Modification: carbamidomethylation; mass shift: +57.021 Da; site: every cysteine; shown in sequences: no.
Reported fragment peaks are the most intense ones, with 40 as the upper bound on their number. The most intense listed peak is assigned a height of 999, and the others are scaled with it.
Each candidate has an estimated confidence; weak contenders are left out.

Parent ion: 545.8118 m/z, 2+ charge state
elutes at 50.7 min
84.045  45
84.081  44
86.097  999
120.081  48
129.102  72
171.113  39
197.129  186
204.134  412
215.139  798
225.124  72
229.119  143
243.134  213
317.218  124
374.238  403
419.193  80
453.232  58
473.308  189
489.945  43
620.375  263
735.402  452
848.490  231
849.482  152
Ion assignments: {"Imm-E-H2O": 84.045, "Imm-K-NH3": 84.081, "Imm-L/I": 86.097, "Imm-F": 120.081, "y_1-H2O+": 129.102, "internal GI": 171.113, "y_2+": 204.134, "a_2+": 215.139, "b_2-H2O+": 225.124, "internal LD": 229.119, "b_2+": 243.134, "y_3+": 317.218, "y_4+": 374.238, "internal DFVG": 419.193, "b_4-H2O+": 453.232, "y_5+": 473.308, "y_6+": 620.375, "y_7+": 735.402, "y_8+": 848.490}
Top hit: ELLDFVGIGK (confident)
Mods: none
Molecular formula: C51H83N11O15
Backbone bonds with an ion: 7 of 9
Source protein: Branched-chain amino acid ABC transporter ATPase (RAM_31495, A0A9R0UBE2)
Protein positions: 135-144
Species: Amycolatopsis mediterranei

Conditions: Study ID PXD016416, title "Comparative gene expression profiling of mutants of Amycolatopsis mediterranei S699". The specimen is from Amycolatopsis mediterranei S699. Recorded for this sample: material: cells. Proteins were subjected to digestion with trypsin. The instrument used was Q Exactive.